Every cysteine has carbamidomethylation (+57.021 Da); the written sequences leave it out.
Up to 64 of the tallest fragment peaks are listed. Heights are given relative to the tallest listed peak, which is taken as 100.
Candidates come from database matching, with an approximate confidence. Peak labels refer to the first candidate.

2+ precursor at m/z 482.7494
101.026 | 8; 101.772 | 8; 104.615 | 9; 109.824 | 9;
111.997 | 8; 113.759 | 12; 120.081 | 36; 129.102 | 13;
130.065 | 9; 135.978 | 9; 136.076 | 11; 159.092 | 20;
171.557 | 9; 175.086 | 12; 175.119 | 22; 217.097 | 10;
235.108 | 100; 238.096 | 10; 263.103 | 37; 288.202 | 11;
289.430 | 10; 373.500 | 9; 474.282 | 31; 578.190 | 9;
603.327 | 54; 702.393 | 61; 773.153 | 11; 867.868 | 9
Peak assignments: y1 = 175.119 | y2 = 288.202 | y3 = 474.282 | y4 = 603.327 | y5 = 702.393 | b2 = 263.103 | a2 = 235.108 | imm F = 120.081 | imm W = 159.092
Peptide candidates:
- DFVEWLR, probability 99%
Modified residues: none
Calculated monoisotopic mass: 963.4814 Da
Precursor mass error: +2.9 ppm
Bonds covered: 5 of 6
Species: Mycobacterium tuberculosis

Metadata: Species listed for the study: Homo sapiens and Mycobacterium tuberculosis H37Rv. Conditions of this sample: material: exhaled breath condensate; extract: total protein, trypsin digest. Protease for the digest: trypsin. The experiment used Q Exactive HF-X as its mass spectrometer.